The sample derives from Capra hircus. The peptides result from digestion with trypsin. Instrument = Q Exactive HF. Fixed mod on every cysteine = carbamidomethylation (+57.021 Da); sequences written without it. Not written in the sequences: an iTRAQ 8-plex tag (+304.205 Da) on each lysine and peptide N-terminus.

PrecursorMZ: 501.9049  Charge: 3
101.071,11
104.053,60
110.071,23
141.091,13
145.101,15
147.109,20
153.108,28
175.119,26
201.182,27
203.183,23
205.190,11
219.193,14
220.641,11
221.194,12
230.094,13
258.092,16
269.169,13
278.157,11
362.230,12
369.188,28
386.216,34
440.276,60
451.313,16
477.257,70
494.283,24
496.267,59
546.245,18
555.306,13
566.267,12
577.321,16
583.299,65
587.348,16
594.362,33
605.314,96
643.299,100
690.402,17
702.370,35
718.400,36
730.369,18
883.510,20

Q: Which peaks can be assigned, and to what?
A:
- y1 +R, 175.12
- y3 +PN, 386.22
- y4 +C, 546.25
- y5 +P, 643.30
- b2 +DY, 583.30
- b3 +F, 730.37
- y3-NH3, 369.19
- a2, 555.31
- a3, 702.37
- Imm-M, 104.05

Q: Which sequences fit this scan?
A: {"DYFMPCPNR": "very strong, 99%"}

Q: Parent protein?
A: Hemopexin (A0A8C2RCD5), residues 227 to 235 (not unique: other genes encoding it, 2).